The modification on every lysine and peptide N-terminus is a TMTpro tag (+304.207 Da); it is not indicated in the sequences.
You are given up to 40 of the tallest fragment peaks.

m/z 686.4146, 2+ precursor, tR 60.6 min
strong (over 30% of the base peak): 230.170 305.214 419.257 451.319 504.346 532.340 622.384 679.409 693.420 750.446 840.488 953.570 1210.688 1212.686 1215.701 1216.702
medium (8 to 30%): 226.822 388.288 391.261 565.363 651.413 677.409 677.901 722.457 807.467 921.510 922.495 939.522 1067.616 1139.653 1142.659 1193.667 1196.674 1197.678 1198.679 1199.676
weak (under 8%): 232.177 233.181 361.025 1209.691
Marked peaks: 451.319 = y1 | 565.363 = y2 | 622.384 = y3 | 693.420 = y4 | 840.488 = y5 | 953.570 = y6 | 419.257 = b1 | 532.340 = b2 | 679.409 = b3 | 750.446 = b4 | 807.467 = b5 | 921.510 = b6 | 391.261 = a1 | 504.346 = a2 | 651.413 = a3 | 677.409 = parent-H2O^2+ | 677.901 = parent-NH3^2+ | 305.214 = tag ion
Best match: NLFAGNK, 0.99
PTMs: only the fixed ones; Molecular formula: C50[13C]14H104N12[15N]4O16; Monoisotopic mass: 1370.8167 Da; Precursor error: -1.5 ppm; Explained intensity: 56%; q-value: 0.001; Protein match: Glutamine synthetase (glnA, Q6MR33); Position in protein: 280-286; Order not shown by the fragments: none

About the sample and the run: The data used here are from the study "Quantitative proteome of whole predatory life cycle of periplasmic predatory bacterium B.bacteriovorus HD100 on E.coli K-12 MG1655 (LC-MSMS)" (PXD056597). The sample comes from Bdellovibrio bacteriovorus HD100. Sample details: strain: HD100 and K-12 MG1655; material: cell pellet; genotype: wild type; medium: Ca/HEPES buffer. Protease for the digest: trypsin. The experiment used Orbitrap Fusion Lumos as its mass spectrometer.